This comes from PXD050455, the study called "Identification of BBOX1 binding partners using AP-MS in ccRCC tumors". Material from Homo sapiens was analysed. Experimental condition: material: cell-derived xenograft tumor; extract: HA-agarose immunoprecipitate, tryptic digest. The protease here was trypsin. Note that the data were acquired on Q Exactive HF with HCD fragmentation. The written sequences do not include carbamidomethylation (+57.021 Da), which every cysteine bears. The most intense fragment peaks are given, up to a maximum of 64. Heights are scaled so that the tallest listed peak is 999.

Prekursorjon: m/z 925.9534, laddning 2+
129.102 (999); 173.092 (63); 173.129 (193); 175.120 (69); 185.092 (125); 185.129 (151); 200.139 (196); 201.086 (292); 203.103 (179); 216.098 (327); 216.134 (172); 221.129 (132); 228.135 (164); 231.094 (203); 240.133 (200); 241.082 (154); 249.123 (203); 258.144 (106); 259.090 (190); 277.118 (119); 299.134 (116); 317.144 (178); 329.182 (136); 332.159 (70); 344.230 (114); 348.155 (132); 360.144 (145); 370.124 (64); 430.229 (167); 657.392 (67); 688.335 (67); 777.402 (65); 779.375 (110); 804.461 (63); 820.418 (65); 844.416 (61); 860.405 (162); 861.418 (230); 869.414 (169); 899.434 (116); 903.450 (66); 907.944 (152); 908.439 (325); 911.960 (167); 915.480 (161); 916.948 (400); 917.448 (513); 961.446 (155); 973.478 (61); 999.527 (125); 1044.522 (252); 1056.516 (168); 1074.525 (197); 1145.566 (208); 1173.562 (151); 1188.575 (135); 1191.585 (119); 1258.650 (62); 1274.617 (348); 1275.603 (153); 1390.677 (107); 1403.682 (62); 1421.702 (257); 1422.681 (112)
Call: IAEFTTNLTEEEEKS[-18.0106]K 0.80; else something else 0.20
Annotated peaks:
* 216.134 = y2
* 344.230 = y3
* 860.405 = y7
* 961.446 = y8
* 1074.525 = y9
* 1188.575 = y10
* 1390.677 = y12
* 869.414 = y15^2
* 185.129 = b2
* 129.102 = y1-H2O
* 1056.516 = y9-H2O
* 916.948 = prec-H2O^2
* 917.448 = prec-NH3^2
* 299.134 = int(TTN-H2O)
* 317.144 = int(TTN)
* 329.182 = int(TNL)
* 348.155 = int(AEF)
* 430.229 = int(TTNL)